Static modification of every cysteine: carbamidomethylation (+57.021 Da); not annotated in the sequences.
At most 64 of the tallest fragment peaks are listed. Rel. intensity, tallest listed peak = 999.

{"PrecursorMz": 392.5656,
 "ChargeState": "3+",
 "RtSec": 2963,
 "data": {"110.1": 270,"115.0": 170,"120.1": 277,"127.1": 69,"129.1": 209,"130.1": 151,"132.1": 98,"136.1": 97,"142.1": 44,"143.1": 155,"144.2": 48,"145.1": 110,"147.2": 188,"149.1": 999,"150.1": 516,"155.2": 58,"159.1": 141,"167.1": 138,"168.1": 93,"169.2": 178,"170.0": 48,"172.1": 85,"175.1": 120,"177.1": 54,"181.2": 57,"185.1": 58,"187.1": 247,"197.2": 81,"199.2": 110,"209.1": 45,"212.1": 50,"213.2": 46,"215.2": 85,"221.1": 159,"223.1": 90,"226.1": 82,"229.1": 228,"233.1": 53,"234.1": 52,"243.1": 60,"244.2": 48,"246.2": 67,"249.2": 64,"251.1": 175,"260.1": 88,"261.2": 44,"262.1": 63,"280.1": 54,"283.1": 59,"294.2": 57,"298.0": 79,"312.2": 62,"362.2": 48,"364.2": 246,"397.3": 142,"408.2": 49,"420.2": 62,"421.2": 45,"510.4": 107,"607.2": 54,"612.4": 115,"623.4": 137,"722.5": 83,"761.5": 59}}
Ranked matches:
1. GGNQPVLLHIK [99%]
Mods: none
Chemical formula: C53H90N16O14
Precursor error: -6.2 ppm
Organism: Prymnesium parvum
Neutral mass: 1174.675 Da
Order not shown by the fragments: Q4-P5
Fragment annotation: immonium H = 110.1 | b(2) = 115.0 | y(1)-H2O = 129.1 | y(1) = 147.2 | y(3)++ = 199.2 | b(3)-NH3 = 212.1 | b(3) = 229.1 | y(2) = 260.1 | y(5)++ = 312.2 | y(3) = 397.3 | y(4) = 510.4 | y(5) = 623.4 | y(6) = 722.5

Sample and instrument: The biological material was derived from Prymnesium parvum. Sample conditions: strain: 12B1; material: lyophilized cell pellet; extract: tryptic peptides (urea/SDS lysate). The enzyme used for digestion was trypsin. Instrument: Orbitrap Fusion (fragmentation by HCD). Fragment m/z values are accurate only to about 0.5.